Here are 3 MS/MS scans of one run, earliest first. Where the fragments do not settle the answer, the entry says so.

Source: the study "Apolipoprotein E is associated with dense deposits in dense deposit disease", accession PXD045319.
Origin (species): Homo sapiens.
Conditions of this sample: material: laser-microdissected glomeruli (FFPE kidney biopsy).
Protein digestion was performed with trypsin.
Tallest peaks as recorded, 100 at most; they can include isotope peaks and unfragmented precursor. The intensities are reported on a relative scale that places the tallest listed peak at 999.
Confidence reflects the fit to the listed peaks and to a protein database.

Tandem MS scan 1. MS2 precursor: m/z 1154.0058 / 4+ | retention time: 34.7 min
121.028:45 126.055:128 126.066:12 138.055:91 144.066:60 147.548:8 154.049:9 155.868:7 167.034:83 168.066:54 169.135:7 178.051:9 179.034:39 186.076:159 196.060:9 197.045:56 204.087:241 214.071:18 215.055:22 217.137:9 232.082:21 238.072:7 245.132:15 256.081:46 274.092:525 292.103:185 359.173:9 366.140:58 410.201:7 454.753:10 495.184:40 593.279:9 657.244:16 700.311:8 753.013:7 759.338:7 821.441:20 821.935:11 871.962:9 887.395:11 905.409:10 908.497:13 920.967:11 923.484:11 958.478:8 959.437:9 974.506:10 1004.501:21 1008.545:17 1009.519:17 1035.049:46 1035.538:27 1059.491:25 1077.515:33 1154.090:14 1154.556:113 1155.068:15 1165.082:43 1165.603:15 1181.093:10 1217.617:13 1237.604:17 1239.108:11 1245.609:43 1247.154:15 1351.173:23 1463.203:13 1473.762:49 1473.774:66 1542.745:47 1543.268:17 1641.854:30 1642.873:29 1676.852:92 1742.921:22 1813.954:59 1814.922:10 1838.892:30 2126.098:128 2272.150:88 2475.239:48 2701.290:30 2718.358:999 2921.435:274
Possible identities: unknown

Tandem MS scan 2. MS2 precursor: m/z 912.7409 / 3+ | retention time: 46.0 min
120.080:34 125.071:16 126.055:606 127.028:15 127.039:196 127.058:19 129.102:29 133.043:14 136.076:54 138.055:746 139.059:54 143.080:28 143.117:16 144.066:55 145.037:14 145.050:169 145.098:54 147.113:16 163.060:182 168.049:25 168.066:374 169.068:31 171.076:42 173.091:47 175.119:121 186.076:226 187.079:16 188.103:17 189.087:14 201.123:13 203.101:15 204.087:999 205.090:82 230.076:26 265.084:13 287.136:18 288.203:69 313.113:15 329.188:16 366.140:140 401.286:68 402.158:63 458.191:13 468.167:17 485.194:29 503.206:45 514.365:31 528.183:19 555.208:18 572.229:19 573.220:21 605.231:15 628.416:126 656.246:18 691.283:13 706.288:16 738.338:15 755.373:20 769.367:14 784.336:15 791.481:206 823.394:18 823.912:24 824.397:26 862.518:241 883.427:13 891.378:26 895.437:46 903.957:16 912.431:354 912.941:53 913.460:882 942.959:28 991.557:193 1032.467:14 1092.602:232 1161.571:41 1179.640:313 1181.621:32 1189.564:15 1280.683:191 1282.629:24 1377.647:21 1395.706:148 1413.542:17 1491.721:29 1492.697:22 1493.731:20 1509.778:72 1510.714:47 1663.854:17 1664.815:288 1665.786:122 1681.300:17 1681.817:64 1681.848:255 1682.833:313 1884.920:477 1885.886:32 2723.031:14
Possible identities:
#1 TAN(+1054.37)DTSTEAYNLLLR | good
Formula: C111H182N22O57 | Mass error: -0.4 ppm | Intensity explained: 59% | Backbone bonds with an ion: 13 of 14 | Source protein: Laminin subunit gamma-1 (LAMC1, P11047)
Annotation: imm(Y) at 136.076; HexNAc fragment at 138.055; HexNAc fragment M+1 at 139.059; HexNAc fragment at 144.066; a2 at 145.098; HexNAc-2H2O at 168.066; HexNAc-2H2O M+1 at 169.068; int(TS-H2O) at 171.076; b2 at 173.091; y1 at 175.119; HexNAc-H2O at 186.076; HexNAc-H2O M+1 at 187.079; int(TS) at 189.087; HexNAc at 204.087; HexNAc M+1 at 205.090; int(ND) at 230.076; b3 at 287.136; y2 at 288.203; HexHexNAc at 366.140; y3 at 401.286; b4 at 402.158; b5-H2O at 485.194; b5 at 503.206; y4 at 514.365; Hex2HexNAc at 528.183; b6-H2O at 572.229; b6-NH3 at 573.220; y5 at 628.416; b7 at 691.283; y13++ at 755.373; y6 at 791.481; y7 at 862.518; b9 at 891.378; Y1++ at 942.959; y8 at 991.557; y9 at 1092.602; y10 at 1179.640; y11 at 1280.683; y12 at 1395.706; y13-H2O at 1491.721; y13 at 1509.778; Y0 at 1681.848; Y1 at 1884.920

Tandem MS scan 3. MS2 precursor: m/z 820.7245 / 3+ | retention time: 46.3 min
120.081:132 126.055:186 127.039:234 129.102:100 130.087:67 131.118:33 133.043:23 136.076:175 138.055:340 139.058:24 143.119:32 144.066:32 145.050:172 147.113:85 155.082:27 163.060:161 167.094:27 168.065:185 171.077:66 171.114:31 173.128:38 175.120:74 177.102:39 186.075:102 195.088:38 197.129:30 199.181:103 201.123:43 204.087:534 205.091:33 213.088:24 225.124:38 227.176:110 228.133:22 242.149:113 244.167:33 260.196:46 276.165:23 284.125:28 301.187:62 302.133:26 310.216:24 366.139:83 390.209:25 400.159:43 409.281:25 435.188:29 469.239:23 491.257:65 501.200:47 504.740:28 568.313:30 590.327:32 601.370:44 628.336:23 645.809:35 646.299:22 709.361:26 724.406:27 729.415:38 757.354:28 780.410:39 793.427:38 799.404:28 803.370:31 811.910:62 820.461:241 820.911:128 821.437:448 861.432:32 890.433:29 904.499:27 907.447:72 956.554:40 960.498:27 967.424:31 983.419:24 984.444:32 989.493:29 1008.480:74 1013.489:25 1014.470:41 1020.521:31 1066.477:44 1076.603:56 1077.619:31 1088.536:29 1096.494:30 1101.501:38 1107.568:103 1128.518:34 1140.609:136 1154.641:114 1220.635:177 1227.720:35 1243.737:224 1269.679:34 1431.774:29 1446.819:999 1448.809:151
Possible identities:
#1 LLLSIN(+1216.42)VTNTR | good
Formula: C100H174N18O52 | Mass error: -0.3 ppm | Intensity explained: 38% | Backbone bonds with an ion: 7 of 10 | Source protein: Integrin alpha-3 (ITGA3, P26006)
Annotation: HexNAc fragment at 138.055; HexNAc fragment M+1 at 139.058; HexNAc fragment at 144.066; HexNAc-2H2O at 168.065; int(LS-CO) at 173.128; y1 at 175.120; HexNAc-H2O at 186.075; a2 at 199.181; int(LS) at 201.123; HexNAc at 204.087; HexNAc M+1 at 205.091; b2 at 227.176; int(IN) at 228.133; y2 at 276.165; HexHexNAc at 366.139; y3 at 390.209; b4-H2O at 409.281; y4 at 491.257; y5 at 590.327; y8 at 904.499; Y0 at 1243.737; Y1 at 1446.819